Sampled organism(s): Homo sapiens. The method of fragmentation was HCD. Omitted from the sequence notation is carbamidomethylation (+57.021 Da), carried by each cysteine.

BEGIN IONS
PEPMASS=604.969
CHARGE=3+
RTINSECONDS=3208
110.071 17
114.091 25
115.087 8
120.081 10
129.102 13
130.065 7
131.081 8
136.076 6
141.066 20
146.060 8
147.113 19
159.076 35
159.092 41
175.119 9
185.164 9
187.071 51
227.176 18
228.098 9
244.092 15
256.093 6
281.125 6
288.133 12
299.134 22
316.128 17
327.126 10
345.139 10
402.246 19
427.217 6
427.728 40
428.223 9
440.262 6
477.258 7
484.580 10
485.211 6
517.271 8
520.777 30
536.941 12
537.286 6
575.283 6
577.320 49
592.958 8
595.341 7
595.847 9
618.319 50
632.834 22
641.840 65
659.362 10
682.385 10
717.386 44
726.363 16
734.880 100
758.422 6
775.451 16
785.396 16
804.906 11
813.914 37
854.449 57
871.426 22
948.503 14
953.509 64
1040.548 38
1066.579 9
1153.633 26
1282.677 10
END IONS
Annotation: 175.119 = y1; 402.246 = y3; 517.271 = y4; 618.319 = y5; 717.386 = y6; 854.449 = y7; 427.728 = y7(2+); 953.509 = y8; 477.258 = y8(2+); 1040.548 = y9; 520.777 = y9(2+); 1153.633 = y10; 577.320 = y10(2+); 1282.677 = y11; 641.840 = y11(2+); 734.880 = y12(2+); 785.396 = y13(2+); 813.914 = y14(2+); 871.426 = y15(2+); 187.071 = b2; 244.092 = b3; 345.139 = b4; 632.834 = y11-H2O(2+); 726.363 = y12-NH3(2+); 804.906 = y14-H2O(2+); 327.126 = b4-H2O; 159.076 = a2; 288.133 = int(TW); 316.128 = int(WE); 110.071 = immonium H; 159.092 = immonium W
Candidates, best first:
* ADGTWELSVHVTDLNR	secure, 99%
Formula: C78H121N23O27
Explained intensity: 73%
Precursor neutral mass: 1811.885 Da